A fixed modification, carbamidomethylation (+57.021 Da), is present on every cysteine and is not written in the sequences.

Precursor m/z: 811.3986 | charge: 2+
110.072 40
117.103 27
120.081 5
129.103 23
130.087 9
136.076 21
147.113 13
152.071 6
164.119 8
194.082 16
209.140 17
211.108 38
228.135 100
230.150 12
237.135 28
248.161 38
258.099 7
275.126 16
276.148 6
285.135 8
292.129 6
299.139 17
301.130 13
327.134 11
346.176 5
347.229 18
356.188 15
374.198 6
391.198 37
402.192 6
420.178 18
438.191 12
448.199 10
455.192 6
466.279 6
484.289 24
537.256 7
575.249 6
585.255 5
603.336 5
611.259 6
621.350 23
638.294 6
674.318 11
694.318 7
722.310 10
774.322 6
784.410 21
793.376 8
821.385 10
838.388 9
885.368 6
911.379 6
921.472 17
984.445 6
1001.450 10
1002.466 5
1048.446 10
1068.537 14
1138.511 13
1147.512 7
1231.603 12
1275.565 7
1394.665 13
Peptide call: VQYYFHYHHVTK [confident, 99%]
PTMs: none
Formula: C79H104N20O18
Share of listed intensity explained: 77%
Protein match: Acid-sensing ion channel 1 (ASIC1, P78348)
Protein positions: 65-76
Observed mass: 1620.783 Da
Residues the ladder does not order: V1-Q2
Ions assigned: 228.14 (b2), 110.07 (immonium H), 211.11 (b2-NH3), 248.16 (y2), 391.20 (b3), 237.14 (internal-HV), 484.29 (y4), 621.35 (y5), 129.10 (y1-H2O), 784.41 (y6), 136.08 (immonium Y), 347.23 (y3), 921.47 (y7), 299.14 (internal-YY-CO), 209.14 (internal-HV-CO), 275.13 (internal-HH), 1068.54 (y8), 147.11 (y1), 1138.51 (b8), 1394.67 (y10), 301.13 (internal-HY), 230.15 (y2-H2O), 1231.60 (y9), 438.19 (internal-HYH), 327.13 (internal-YY), 1001.45 (b7), 448.20 (internal-YFH), 130.09 (y1-NH3), 838.39 (b6), 285.14 (internal-FH), 1275.57 (b9), 537.26 (internal-YHHV), 466.28 (y4-H2O), 575.25 (internal-HYHH), 611.26 (internal-YYFH), 638.29 (b9^2+), 292.13 (internal-QY), 455.19 (internal-QYY), 603.34 (y5-H2O), 120.08 (immonium F), 585.26 (internal-FHYH)

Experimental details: The sample was obtained from Homo sapiens. The proteins were cleaved with trypsin. Fragment ions were generated by HCD.